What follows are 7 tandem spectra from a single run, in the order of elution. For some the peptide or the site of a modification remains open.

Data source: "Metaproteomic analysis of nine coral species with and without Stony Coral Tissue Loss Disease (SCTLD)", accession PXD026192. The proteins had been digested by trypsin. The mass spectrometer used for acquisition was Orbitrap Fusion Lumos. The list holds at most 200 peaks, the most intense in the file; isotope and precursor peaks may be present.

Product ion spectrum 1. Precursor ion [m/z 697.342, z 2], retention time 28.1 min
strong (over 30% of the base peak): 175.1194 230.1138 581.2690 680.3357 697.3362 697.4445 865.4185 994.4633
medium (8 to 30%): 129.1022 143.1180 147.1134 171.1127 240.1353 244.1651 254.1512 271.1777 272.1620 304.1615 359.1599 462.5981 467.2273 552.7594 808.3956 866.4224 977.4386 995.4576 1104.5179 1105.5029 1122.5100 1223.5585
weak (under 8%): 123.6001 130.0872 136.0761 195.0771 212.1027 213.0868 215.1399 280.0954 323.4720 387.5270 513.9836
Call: unknown

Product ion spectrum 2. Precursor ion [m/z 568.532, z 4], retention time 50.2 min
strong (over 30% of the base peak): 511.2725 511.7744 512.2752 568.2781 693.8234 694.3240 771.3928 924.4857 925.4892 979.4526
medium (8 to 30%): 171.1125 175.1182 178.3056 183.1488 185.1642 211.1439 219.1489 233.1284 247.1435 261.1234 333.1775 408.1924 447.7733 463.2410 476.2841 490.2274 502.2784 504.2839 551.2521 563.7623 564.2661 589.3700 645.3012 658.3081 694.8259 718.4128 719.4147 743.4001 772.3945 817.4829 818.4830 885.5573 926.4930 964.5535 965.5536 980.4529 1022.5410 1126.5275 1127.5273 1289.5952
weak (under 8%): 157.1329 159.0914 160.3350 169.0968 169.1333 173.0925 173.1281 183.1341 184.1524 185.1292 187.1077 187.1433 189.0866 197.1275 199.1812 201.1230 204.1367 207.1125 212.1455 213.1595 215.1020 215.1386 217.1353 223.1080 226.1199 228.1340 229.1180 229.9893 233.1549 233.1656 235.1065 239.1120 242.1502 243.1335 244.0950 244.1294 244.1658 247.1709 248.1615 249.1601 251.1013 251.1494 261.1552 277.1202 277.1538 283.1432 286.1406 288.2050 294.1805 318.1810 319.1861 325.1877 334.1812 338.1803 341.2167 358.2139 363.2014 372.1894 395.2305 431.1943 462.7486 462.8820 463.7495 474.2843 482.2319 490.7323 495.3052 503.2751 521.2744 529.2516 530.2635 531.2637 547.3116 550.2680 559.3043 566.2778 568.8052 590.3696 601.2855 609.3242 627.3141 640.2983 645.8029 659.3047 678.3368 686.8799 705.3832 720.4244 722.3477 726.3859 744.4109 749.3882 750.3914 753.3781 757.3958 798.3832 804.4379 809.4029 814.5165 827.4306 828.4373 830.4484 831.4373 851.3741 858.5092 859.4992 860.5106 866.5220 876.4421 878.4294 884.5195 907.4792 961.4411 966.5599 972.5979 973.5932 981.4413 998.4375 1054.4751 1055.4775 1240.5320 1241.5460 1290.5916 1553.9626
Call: GLDDKELLPYFPYRDDGEK with an M+1 precursor (very strong)
Theoretical neutral mass: 2269.0903 Da
Bonds covered: 10 of 18
Residues whose order the peaks leave open: G1-L2, D4-K5, P12-D16, G17-K19
Assignments: 171.1125 b2, 286.1406 b3, 333.1775 y3, 334.1812 y3 isotope, 408.1924 internal PYF, 462.8820 y11+++, 490.2274 y8++, 490.7323 y8++ isotope, 521.2744 internal LPYF, 529.2516 b5, 563.7623 y9++, 564.2661 y9++ isotope, 568.2781 prec++++, 640.2983 b6-H2O, 645.3012 y10++, 645.8029 y10++ isotope, 658.3081 b6, 693.8234 y11++, 694.3240 y11++ isotope, 694.8259 y11++ 2nd isotope, 743.4001 a7, 753.3781 b7-H2O, 771.3928 b7, 772.3945 b7 isotope, 798.3832 y13-NH3++, 961.4411 y8-H2O, 979.4526 y8, 980.4529 y8 isotope, 1126.5275 y9, 1127.5273 y9 isotope, 1289.5952 y10, 1290.5916 y10 isotope

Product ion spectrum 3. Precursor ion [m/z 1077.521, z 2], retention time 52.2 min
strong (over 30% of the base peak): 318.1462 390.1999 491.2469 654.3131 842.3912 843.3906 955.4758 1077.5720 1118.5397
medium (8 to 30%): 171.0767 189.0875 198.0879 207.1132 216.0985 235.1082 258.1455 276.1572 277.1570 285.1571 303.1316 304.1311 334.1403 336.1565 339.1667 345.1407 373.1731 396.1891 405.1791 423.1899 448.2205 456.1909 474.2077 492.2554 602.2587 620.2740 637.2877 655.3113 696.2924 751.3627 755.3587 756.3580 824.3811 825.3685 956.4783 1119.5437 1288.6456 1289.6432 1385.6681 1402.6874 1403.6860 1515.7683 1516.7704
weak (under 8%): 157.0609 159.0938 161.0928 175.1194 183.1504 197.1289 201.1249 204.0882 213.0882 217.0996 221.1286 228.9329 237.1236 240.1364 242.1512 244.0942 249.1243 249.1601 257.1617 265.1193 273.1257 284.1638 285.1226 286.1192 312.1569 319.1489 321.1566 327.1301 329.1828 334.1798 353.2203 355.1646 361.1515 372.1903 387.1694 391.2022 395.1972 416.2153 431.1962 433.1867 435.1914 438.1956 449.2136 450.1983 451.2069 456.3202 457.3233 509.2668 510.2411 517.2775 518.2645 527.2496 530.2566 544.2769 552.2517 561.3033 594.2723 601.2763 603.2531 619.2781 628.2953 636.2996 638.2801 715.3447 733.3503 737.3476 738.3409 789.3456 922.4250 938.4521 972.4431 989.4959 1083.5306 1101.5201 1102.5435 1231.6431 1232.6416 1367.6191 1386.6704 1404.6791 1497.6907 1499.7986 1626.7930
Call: STFSSQLNGLYISTYTNEK with an M+1 precursor (strong); alternatively STFSSQLN[Deamidated]GLYISTYTNEK (very weak)
Theoretical neutral mass: 2152.0324 Da
Bonds covered: 15 of 18
Residues whose order the peaks leave open: S1-T2, S5-Q6, E18-K19
Assignments for the first candidate: 161.0928 a2, 171.0767 b2-H2O, 189.0875 b2, 198.0879 internal SQ-H2O, 201.1249 internal IS, 207.1132 internal FS-CO, 216.0985 internal SQ, 217.0996 internal FS-H2O, 221.1286 internal TF-CO, 235.1082 internal FS, 237.1236 internal TY-CO, 242.1512 internal QL, 244.0942 internal NE, 249.1243 internal TF, 249.1601 internal LY-CO, 258.1455 y2-H2O, 265.1193 internal TY, 276.1572 y2, 277.1570 internal LY, 285.1226 internal SSQ-H2O, 285.1571 internal LNG, 303.1316 internal SSQ, 318.1462 b3-H2O, 319.1489 b3-H2O isotope, 327.1301 internal TNE-H2O, 329.1828 internal SQL, 334.1798 internal GLY, 336.1565 b3, 345.1407 internal TNE, 372.1903 y3-H2O, 373.1731 y3-NH3, 390.1999 y3, 391.2022 y3 isotope, 405.1791 b4-H2O, 416.2153 internal SSQL, 423.1899 b4, 448.2205 internal NGLY, 450.1983 internal FSSQ, 491.2469 y4, 620.2740 b6-H2O, 636.2996 y5-H2O, 637.2877 y5-NH3, 638.2801 b6, 654.3131 y5, 655.3113 y5 isotope, 733.3503 b7-H2O, 737.3476 y6-H2O, 751.3627 b7, 755.3587 y6, 756.3580 y6 isotope, 824.3811 y7-H2O, 825.3685 y7-NH3, 842.3912 y7, 843.3906 y7 isotope, 922.4250 b9, 938.4521 y8-NH3, 955.4758 y8, 956.4783 y8 isotope, 1101.5201 y9-NH3, 1118.5397 y9, 1119.5437 y9 isotope, 1288.6456 y11, 1289.6432 y11 isotope, 1385.6681 y12-NH3, 1386.6704 y12-NH3 isotope, 1402.6874 y12, 1403.6860 y12 isotope, 1404.6791 y12 2nd isotope, 1515.7683 y13, 1516.7704 y13 isotope, 1626.7930 y14-NH3

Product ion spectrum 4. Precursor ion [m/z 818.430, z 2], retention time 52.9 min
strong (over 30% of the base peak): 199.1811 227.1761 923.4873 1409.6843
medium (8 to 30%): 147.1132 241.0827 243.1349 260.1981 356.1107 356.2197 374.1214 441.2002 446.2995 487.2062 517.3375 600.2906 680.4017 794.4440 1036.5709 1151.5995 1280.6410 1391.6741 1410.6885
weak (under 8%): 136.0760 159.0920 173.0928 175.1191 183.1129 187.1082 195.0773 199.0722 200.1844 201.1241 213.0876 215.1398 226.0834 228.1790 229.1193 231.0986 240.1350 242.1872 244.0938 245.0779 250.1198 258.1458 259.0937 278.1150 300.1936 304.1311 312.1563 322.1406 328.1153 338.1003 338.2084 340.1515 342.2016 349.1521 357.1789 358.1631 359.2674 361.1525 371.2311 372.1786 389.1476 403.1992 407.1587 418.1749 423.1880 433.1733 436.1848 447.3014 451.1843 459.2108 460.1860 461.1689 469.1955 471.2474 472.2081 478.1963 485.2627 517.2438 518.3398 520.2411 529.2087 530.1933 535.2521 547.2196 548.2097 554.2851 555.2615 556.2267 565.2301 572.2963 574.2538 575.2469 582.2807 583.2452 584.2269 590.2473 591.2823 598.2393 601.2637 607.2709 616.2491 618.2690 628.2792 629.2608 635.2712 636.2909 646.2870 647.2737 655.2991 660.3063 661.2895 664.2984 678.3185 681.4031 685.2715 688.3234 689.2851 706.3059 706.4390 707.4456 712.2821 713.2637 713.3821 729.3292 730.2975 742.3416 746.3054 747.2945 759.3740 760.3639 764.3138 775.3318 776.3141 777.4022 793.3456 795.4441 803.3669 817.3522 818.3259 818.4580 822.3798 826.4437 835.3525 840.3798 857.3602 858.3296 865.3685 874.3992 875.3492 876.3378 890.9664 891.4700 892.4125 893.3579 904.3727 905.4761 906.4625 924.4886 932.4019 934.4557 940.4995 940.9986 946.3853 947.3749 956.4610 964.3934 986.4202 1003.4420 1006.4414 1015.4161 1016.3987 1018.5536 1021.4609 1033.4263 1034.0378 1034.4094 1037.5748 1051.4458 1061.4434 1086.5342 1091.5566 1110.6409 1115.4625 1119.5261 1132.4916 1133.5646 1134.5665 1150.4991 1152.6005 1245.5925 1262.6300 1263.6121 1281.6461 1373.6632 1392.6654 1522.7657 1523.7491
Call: unknown

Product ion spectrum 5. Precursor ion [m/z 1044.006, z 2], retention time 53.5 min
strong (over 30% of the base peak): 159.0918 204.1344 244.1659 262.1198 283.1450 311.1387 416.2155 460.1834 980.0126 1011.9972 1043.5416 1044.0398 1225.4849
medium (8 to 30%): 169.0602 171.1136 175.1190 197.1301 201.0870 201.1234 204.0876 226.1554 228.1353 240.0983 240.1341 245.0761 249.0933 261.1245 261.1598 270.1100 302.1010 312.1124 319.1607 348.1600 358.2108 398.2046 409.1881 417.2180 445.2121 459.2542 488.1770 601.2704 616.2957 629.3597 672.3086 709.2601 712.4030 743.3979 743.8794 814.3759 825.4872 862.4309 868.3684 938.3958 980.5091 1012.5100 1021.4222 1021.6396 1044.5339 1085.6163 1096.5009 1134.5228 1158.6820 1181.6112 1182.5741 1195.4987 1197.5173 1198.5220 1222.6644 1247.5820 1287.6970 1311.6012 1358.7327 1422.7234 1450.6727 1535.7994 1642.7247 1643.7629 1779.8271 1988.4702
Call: DEGWLAEHM[Oxidation]LIMALTNPK with an M+2 precursor (strong)
Theoretical neutral mass: 2084.0071 Da
Bonds covered: 10 of 17
Residues whose order the peaks leave open: D1-E2, E7-H8, M9-I11, M12-L14, P17-K18
Assignments: 159.0918 imm W, 226.1554 y2-H2O, 244.1659 y2, 245.0761 b2, 302.1010 b3, 358.2108 y3, 417.2180 internal MALT, 459.2542 y4, 460.1834 a4, 488.1770 b4, 601.2704 b5, 672.3086 b6, 938.3958 b8, 1134.5228 b10-CH4SO, 1311.6012 b11

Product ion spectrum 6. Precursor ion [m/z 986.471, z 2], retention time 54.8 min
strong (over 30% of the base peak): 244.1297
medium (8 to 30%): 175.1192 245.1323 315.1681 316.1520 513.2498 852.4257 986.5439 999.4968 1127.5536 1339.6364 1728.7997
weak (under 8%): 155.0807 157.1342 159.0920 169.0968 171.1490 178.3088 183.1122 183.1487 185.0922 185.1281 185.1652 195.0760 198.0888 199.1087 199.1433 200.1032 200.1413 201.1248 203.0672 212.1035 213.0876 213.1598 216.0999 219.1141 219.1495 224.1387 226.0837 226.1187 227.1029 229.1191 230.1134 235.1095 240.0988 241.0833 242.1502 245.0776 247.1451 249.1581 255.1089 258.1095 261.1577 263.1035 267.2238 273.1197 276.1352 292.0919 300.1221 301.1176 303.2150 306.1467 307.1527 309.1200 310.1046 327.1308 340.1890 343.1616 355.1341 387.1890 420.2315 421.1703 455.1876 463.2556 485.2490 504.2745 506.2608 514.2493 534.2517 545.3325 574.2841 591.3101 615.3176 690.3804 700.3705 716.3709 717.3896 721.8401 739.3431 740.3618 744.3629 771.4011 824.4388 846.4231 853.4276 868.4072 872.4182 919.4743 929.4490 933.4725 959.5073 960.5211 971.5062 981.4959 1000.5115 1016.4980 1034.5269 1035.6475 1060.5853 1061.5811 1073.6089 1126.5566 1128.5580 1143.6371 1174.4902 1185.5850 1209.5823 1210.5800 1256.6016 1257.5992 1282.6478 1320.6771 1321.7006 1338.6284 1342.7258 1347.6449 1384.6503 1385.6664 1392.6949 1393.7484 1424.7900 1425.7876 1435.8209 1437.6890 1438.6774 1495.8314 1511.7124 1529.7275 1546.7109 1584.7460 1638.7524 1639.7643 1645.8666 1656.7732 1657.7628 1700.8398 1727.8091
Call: SDIAFVEFENEVQSGTAK with an M+1 precursor (strong)
Theoretical neutral mass: 1969.9269 Da
Bonds covered: 10 of 17
Residues whose order the peaks leave open: S1-D2, F8-E9, N10-E11, S14-K18
Assignments: 200.1413 y2-H2O, 201.1248 y2-NH3, 203.0672 b2, 316.1520 b3, 387.1890 b4, 463.2556 y5, 506.2608 a5, 534.2517 b5, 574.2841 y6-NH3, 591.3101 y6, 615.3176 b6-H2O, 690.3804 y7, 744.3629 b7-H2O, 933.4725 y9, 1209.5823 y11, 1210.5800 y11 isotope, 1338.6284 y12, 1339.6364 y12 isotope, 1437.6890 y13, 1584.7460 y14, 1638.7524 y15-NH3, 1639.7643 y15-NH3 isotope

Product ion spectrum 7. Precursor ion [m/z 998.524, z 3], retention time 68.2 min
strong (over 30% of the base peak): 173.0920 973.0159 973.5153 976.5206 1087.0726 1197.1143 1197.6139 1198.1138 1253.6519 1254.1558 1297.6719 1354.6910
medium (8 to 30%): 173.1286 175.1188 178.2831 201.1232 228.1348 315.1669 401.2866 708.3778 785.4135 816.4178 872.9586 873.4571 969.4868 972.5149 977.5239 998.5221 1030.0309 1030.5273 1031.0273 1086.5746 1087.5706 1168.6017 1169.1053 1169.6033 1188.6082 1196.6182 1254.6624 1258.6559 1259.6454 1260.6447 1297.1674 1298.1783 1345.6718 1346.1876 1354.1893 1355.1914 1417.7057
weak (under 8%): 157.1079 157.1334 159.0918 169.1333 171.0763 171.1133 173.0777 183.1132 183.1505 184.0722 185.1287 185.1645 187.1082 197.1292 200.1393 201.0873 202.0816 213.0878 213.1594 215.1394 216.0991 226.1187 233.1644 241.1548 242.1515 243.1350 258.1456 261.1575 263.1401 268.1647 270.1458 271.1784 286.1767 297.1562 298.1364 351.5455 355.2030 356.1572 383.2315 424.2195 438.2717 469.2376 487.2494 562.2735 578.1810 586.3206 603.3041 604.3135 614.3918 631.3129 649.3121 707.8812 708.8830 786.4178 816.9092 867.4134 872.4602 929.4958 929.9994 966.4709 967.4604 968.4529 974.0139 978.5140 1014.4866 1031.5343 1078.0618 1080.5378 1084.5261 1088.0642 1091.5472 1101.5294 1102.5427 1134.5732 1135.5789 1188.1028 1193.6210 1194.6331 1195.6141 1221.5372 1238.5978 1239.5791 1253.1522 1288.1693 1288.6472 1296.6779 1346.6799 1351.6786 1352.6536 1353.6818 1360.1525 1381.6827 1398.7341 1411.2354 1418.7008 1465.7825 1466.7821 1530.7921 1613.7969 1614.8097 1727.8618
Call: not identified